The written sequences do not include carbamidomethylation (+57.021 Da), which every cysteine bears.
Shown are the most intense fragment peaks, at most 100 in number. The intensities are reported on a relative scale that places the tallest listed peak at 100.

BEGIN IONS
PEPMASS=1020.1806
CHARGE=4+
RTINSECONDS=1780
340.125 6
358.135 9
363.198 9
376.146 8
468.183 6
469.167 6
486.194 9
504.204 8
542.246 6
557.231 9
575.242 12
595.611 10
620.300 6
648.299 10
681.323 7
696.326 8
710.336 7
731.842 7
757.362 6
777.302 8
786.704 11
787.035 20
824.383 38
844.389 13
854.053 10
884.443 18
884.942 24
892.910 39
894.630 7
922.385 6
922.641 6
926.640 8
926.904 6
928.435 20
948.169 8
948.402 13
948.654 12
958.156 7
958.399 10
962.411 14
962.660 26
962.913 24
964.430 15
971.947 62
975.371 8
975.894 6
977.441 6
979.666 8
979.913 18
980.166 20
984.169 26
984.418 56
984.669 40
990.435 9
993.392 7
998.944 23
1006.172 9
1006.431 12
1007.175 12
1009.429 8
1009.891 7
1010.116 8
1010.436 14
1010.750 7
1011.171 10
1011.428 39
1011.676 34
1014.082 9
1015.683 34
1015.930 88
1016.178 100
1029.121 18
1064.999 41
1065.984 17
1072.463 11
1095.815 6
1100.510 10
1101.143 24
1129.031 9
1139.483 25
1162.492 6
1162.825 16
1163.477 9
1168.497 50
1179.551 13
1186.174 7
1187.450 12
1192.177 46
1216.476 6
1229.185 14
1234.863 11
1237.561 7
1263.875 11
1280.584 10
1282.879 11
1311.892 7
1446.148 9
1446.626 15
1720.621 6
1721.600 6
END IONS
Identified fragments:
363.198 y3
620.300 y5
757.362 y6
844.389 y7
1100.510 y9
1237.561 y10
696.326 y12 2+
731.842 y13 2+
824.383 y15 2+
892.910 y16 2+
595.611 y16 3+
928.435 y17 2+
971.947 y18 2+
648.299 y18 3+
681.323 y19 3+
1064.999 y20 2+
710.336 y20 3+
1129.031 y21 2+
1179.551 y22 2+
786.704 y22 3+
1280.584 y24 2+
854.053 y24 3+
1446.148 y27 2+
964.430 y27 3+
1010.116 y28 3+
1029.121 y29 3+
1101.143 y31 3+
1139.483 y32 3+
1168.497 y33 3+
1192.177 y34 3+
1234.863 y35 3+
1263.875 y36 3+
1282.879 y37 3+
962.411 y37 4+
1311.892 y38 3+
984.169 y38 4+
376.146 b5
504.204 b6
575.242 b7
777.302 b9
1187.450 b13
1720.621 b18
975.371 b20 2+
542.246 y9-NH3 2+
358.135 b5-H2O
486.194 b6-H2O
557.231 b7-H2O
1015.683 precursor-H2O 4+
1015.930 precursor-NH3 4+
469.167 HSED internal
787.035 y22 3+ iso1
962.660 y37 4+ iso1
962.913 y37 4+ iso2
984.418 y38 4+ iso1
984.669 y38 4+ iso2
1016.178 precursor-NH3 4+ iso1
Candidates, best first:
  GSSGSQASDSEGHSEDSDTQSVSAHGQAGPHQQSHQESTR - high
Modified residues: none | Elemental formula: C157H241N57O72 | Calculated mass: 4076.6949 Da | Precursor error: -0.4 ppm | Share of listed intensity explained: 69% | Species: Homo sapiens | Precursor neutral mass: 4076.693 Da | Stretches of unproven order: G1-S2, S10-E11, S14-D16, S17-D18, G26-Q27, G29-P30, Q36-E37, S38-R40

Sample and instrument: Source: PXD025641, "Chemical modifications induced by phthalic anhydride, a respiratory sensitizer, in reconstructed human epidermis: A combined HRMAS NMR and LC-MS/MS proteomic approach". The sample was prepared from Homo sapiens. Cleaved with trypsin. Acquisition instrument: Q Exactive HF.